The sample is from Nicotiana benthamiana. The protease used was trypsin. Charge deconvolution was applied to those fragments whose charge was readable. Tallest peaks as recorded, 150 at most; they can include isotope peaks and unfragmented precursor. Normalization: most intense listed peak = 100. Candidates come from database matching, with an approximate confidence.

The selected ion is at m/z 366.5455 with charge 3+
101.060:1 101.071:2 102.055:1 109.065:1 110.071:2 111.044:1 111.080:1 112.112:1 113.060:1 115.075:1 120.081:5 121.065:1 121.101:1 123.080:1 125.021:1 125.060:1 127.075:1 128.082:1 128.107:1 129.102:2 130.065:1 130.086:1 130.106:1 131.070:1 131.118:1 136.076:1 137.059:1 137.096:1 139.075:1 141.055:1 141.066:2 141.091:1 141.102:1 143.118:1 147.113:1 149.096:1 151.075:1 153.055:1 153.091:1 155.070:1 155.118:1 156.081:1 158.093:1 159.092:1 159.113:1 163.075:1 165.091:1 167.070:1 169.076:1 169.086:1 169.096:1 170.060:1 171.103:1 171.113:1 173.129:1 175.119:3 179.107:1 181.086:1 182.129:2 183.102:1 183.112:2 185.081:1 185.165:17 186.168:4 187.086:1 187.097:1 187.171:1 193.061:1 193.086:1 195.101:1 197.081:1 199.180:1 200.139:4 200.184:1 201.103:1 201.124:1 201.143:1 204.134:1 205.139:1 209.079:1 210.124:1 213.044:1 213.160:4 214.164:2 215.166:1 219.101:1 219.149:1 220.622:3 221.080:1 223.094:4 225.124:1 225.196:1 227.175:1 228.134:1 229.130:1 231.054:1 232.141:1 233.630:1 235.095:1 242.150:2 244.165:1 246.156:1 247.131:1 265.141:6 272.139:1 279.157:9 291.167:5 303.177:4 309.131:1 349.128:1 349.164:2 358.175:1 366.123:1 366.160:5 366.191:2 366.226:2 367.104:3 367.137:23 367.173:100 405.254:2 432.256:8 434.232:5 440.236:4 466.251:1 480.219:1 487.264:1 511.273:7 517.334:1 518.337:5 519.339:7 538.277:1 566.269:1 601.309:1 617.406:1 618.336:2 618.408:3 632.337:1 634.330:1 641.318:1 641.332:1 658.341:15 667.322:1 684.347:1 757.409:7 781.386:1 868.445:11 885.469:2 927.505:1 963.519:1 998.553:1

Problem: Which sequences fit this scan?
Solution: VIQVFAHGAR
Assignment confidence: near certain, 99%

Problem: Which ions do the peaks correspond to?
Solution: 185.165: a2 | 658.341: y6 | 868.445: y8-NH3 | 511.273: y5 | 757.409: y7 | 120.081: imm. F | 213.160: b2 | 186.168: a2 isotope | 303.177: y3 | 440.236: y4 | 200.139: internal-QV-CO | 175.119: y1 | 220.622: y4++ | 110.071: imm. H | 242.150: internal-IQ | 101.071: imm. Q | 214.164: b2 isotope | 885.469: y8 | 228.134: internal-QV | 187.171: a2 2nd isotope | 158.093: y1-NH3 | 246.156: y2 | 998.553: y9 | 641.318: y6-NH3 | 215.166: b2 2nd isotope | 229.130: y2-NH3

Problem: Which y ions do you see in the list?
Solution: y1, y2, y3, y4, y5, y6, y7, y8 and y9.

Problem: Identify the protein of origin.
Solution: Cleavage and polyadenylation specificity factor subunit 1 isoform X1 (LOC104244385, A0A1U7Y4P0, Nicotiana sylvestris), residues 302 to 311; it is shared, with other genes numbering 2.

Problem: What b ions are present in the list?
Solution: b2.